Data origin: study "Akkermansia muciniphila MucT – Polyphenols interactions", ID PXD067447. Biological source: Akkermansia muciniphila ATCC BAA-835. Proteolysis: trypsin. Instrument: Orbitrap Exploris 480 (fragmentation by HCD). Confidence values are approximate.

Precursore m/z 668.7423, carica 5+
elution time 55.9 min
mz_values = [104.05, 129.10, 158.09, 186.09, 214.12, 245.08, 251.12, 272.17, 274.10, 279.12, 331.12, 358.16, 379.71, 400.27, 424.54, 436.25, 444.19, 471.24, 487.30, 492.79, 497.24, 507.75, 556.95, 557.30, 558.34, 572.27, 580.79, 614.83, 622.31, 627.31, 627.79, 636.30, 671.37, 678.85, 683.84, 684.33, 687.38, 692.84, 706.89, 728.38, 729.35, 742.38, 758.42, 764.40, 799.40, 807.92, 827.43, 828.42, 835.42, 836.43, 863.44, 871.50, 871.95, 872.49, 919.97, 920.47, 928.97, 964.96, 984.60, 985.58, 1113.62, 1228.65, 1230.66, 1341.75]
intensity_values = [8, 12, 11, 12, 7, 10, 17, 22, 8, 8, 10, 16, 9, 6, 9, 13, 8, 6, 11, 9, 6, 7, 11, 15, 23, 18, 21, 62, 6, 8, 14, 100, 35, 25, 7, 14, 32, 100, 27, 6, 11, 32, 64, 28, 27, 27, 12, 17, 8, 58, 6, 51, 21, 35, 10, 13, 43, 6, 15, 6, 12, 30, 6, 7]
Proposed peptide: MFKANHVWEQLVNAGSDAIDEIIAEASKPR - firm, 99%
Modifications: none
Elemental formula: C147H231N41O46S
Monoisotopic mass: 3338.6718 Da
Error: +1.0 ppm
Matched intensity: 85%
Backbone bonds with an ion: 24 of 29
Protein: Vitamin B12-dependent ribonucleotide reductase (Amuc_1970, B2UNR7)
Residues: 935-964
Species: Akkermansia muciniphila
Measured neutral mass: 3338.675 Da
Order taken from the database: M1-F2, K3-H6, P29-R30
Explained peaks: imm. M at 104.05 | y1-NH3 at 158.09 | internal AN at 186.09 | internal VN at 214.12 | internal DE at 245.08 | a2 at 251.12 | y2 at 272.17 | internal SDA at 274.10 | b2 at 279.12 | internal AGSD at 331.12 | internal IDE at 358.16 | y7 2+ at 379.71 | y3 at 400.27 | b10 3+ at 424.54 | y8 2+ at 436.25 | internal IDEI at 471.24 | y4 at 487.30 | y9 2+ at 492.79 | b8 2+ at 507.75 | b14 3+ at 556.95 | y5 at 558.34 | b9 2+ at 572.27 | y11 2+ at 614.83 | b10-NH3 2+ at 627.79 | b10 2+ at 636.30 | y12 2+ at 671.37 | b11-H2O 2+ at 683.84 | b11-NH3 2+ at 684.33 | y6 at 687.38 | b11 2+ at 692.84 | y13 2+ at 706.89 | b6 at 729.35 | b12 2+ at 742.38 | y7 at 758.42 | y14 2+ at 764.40 | b13 2+ at 799.40 | y15 2+ at 807.92 | y16-H2O 2+ at 827.43 | b7 at 828.42 | y16 2+ at 836.43 | y8 at 871.50 | y17 2+ at 871.95 | y18-H2O 2+ at 919.97 | y18-NH3 2+ at 920.47 | y18 2+ at 928.97 | y10 at 1113.62 | y11 at 1228.65 | y12 at 1341.75